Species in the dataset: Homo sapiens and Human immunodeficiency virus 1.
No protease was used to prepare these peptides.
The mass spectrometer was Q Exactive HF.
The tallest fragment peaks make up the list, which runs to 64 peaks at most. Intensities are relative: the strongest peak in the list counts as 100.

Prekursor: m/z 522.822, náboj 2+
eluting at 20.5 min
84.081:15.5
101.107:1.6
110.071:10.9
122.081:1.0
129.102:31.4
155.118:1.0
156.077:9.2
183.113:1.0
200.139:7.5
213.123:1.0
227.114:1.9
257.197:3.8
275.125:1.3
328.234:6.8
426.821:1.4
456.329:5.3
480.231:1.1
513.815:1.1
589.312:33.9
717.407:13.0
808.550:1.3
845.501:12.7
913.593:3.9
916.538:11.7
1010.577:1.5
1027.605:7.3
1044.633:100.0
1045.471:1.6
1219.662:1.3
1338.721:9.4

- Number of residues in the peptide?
  Residues: 9.

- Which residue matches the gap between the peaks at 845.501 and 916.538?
  The step is 71.037; alanine (A) has residue mass 71.037 and matches it.

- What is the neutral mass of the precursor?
  1043.629 Da, which is the difference m/z − 1.00728 multiplied by 2.

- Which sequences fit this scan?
  KAKKPVRSM (confidence 0.99)

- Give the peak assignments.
  y5 (589.31) | y6 (717.41) | y7 (845.50) | y8 (916.54) | b2 (200.14) | b3 (328.23) | b4 (456.33) | b7 (808.55) | b2-NH3 (183.11) | a1 (101.11) | parent-H2O++ (513.82) | parent (1044.63) | K-NH3 immonium (84.08)

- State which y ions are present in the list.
  y5, y6, y7 and y8.

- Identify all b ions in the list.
  b2, b3, b4 and b7.

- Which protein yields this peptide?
  Signal recognition particle receptor subunit alpha (SRPRA, P08240, Homo sapiens), residues 144 to 152.

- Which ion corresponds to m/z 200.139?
  The m/z 200.139 peak is b2, meaning the first 2 residues (KA), charge 1+.